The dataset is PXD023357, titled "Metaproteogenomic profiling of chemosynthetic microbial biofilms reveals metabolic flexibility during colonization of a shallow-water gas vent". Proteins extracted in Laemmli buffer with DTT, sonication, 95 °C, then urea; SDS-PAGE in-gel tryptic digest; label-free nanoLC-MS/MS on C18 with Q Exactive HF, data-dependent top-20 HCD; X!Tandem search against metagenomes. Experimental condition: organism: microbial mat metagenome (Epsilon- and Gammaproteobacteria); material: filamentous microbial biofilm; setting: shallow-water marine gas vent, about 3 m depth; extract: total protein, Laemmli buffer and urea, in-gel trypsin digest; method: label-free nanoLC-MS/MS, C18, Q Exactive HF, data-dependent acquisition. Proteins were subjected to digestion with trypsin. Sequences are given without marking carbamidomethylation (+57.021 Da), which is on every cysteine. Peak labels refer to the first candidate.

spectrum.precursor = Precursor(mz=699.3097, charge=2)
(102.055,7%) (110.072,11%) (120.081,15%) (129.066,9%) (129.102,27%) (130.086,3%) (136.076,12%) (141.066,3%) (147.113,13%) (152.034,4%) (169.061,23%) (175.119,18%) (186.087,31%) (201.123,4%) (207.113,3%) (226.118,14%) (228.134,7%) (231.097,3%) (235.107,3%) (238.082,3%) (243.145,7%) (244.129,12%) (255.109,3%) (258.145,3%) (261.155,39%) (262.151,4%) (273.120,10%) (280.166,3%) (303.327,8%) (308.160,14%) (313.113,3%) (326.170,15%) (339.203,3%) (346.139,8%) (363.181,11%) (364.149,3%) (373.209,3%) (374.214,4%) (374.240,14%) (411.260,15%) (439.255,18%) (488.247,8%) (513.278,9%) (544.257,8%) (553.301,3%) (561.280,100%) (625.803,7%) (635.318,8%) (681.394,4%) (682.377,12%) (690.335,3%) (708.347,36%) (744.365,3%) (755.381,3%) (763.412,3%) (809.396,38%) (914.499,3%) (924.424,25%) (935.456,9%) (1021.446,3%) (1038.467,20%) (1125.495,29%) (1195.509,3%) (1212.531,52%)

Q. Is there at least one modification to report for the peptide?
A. No modification to report.

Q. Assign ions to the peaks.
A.
imm. F: 120.081
b2-NH3: 169.061
y1: 175.119
b2: 186.087
b3-H2O: 255.109
b3: 273.120
DTF-H2O internal: 346.139
y3: 363.181
DTF internal: 364.149
y5-NH3: 544.257
y5: 561.280
y6-H2O: 690.335
y6: 708.347
y7: 809.396
y8: 924.424
y9-NH3: 1021.446
y9: 1038.467
y10: 1125.495
y11-NH3: 1195.509
y11: 1212.531

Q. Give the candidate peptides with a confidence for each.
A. GQSSNDTFPTGMR (99%)

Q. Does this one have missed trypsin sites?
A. The peptide contains none.

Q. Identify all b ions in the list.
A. b2 and b3.

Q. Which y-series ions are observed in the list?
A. y1, y3, y5, y6, y7, y8, y9, y10 and y11.